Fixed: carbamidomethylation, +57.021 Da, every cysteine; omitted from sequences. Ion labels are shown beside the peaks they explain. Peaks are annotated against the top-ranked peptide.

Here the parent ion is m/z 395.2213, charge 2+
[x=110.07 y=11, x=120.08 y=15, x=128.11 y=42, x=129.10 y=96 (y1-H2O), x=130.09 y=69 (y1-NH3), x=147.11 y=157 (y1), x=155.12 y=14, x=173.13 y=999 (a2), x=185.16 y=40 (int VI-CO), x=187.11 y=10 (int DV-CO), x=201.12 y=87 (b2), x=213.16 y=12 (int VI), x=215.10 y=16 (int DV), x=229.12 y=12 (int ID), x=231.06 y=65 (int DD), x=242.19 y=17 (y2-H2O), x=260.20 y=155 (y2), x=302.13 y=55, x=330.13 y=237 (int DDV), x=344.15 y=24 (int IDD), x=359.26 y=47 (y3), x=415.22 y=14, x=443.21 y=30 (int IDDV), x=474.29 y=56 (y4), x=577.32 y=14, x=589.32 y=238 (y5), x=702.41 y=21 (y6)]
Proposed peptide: SIDDVIK
Confidence: high, 99%
Chemical formula: C34H60N8O13
Error: +0.1 ppm
Share of listed intensity explained: 93%
Bond coverage: 6 of 6
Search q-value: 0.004
Species: Rattus norvegicus
Neutral mass: 788.428 Da
Order not fixed by the main ion series: none

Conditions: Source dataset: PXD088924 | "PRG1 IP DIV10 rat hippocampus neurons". Species sampled: Rattus norvegicus. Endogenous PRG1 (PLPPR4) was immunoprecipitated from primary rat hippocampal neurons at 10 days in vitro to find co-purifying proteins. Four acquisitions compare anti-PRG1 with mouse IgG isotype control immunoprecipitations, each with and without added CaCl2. Experimental condition: material: primary hippocampal neurons, immunoprecipitate; time: 10 days in vitro. Proteolytic enzyme: trypsin. Spectrometer: Q Exactive HF-X. Processing: isotope clusters collapsed and converted to charge 1; other peaks left as measured.